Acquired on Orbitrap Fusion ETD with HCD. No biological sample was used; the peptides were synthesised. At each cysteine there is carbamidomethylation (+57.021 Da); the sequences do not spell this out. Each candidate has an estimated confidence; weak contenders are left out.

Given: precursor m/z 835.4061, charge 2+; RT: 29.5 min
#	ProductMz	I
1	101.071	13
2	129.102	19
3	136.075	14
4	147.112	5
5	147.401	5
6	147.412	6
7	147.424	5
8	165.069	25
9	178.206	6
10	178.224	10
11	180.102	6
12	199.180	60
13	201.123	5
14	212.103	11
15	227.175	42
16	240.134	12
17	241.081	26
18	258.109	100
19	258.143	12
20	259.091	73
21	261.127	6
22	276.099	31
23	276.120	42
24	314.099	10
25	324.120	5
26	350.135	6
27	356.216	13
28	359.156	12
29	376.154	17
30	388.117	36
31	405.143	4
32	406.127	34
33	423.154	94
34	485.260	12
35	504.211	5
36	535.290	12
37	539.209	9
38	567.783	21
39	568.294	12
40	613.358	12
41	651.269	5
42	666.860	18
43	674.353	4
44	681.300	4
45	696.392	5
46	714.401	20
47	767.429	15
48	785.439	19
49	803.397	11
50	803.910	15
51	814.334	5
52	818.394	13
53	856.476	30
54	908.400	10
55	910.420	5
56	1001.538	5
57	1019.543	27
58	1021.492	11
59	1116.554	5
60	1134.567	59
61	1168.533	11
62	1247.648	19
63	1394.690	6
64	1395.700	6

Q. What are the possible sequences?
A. {"ILEEKTAAYDIM[+15.9949]QE": "almost certain"}

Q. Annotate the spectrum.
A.
276.12,y2 +QE
423.15,y3 +M[+15.9949]
651.27,y5 +DI
814.33,y6 +Y
227.18,b2 +IL
356.22,b3 +E
485.26,b4 +E
613.36,b5 +K
714.40,b6 +T
785.44,b7 +A
856.48,b8 +A
1019.54,b9 +Y
1134.57,b10 +D
567.78,b10++
1247.65,b11 +I
1394.69,b12 +M[+15.9949]
258.11,y2-H2O
259.09,y2-NH3
359.16,y3-CH4SO
405.14,y3-H2O
406.13,y3-NH3
1168.53,y10-NH3
696.39,b6-H2O
767.43,b7-H2O
1001.54,b9-H2O
1116.55,b10-H2O
199.18,a2
803.40,precursor-CH4SO++
240.13,EK-H2O internal
258.14,EK internal
261.13,IM[+15.9949] internal
276.10,M[+15.9949]Q internal
350.14,AYD internal
376.15,DIM[+15.9949] internal
504.21,DIM[+15.9949]Q internal
539.21,YDIM[+15.9949] internal
101.07,Q immonium
136.08,Y immonium
568.29,b10++ iso1
803.91,precursor-CH4SO++ iso1
1395.70,b12 iso1

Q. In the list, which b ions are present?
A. b2, b3, b4, b5, b6, b7, b8, b9, b10, b11 and b12.

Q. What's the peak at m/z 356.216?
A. Peak at m/z 356.216, assigned b3: the first 3 residues (ILE), charge 1+.

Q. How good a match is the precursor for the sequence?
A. The mass error is +3.6 ppm, as the calculated m/z is 835.4031.